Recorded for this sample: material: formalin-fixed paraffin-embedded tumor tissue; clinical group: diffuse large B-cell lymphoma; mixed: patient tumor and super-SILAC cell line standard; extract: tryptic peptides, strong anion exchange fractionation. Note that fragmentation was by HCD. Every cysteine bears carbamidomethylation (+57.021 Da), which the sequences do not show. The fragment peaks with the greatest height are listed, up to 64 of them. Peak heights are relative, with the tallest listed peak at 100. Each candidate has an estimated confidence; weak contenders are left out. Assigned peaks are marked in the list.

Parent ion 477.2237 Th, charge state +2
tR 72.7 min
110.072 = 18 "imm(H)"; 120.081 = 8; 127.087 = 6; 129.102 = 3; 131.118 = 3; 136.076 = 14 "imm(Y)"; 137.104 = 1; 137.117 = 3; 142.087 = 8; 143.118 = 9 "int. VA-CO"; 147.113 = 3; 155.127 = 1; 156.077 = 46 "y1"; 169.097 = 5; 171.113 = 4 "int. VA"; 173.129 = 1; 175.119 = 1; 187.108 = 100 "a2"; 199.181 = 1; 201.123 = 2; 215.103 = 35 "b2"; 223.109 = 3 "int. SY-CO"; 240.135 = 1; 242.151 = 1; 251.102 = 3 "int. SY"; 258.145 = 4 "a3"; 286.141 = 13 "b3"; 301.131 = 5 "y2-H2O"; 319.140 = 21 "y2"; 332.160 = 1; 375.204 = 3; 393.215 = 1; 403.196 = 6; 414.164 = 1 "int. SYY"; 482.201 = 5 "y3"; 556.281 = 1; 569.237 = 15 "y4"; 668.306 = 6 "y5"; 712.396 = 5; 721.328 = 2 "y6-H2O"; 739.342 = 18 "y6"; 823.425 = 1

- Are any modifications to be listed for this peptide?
  No, there is none to report.

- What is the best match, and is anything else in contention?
  #1 DVAVSYYH - 0.99

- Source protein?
  Sulfotransferase 1A1 (SULT1A1, P50225), residues 134 to 141 (shared; other genes: 3).